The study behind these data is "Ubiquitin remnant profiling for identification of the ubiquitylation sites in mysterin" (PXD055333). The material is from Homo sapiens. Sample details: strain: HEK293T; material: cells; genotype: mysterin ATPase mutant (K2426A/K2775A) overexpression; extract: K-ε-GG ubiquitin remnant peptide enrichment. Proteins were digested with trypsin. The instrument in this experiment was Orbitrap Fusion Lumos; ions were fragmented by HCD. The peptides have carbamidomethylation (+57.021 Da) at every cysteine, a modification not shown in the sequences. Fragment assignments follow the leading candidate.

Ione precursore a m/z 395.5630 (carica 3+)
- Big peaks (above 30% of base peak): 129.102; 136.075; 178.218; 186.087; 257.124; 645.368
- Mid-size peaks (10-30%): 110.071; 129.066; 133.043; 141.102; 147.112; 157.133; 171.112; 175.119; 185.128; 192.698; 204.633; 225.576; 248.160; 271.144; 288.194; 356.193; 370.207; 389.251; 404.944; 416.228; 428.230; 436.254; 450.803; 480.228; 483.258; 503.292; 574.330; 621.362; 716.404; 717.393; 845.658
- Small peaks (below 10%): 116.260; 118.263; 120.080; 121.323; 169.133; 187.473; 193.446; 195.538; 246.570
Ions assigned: 147.112 y1 | 389.251 y2 | 503.292 y3 | 574.330 y4 | 645.368 y5 | 716.404 y6 | 185.128 b2 | 370.207 b4 | 129.102 y1-H2O | 157.133 a2 | 257.124 internal AGQ | 356.193 internal AGQV
Candidate peptides:
- IAGQVAAANK(+114.04)K 99%
Mods: a diglycine remnant of ubiquitin on K10; Formula: C50H89N17O16; Mass error: -0.1 ppm; Backbone bonds with an ion: 8 of 10; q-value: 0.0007; Protein: Small ribosomal subunit protein eS19 (RPS19, P39019); Protein positions: 134-144; Precursor neutral mass: 1183.667 Da; Stretches of unproven order: I1-A2, G3-Q4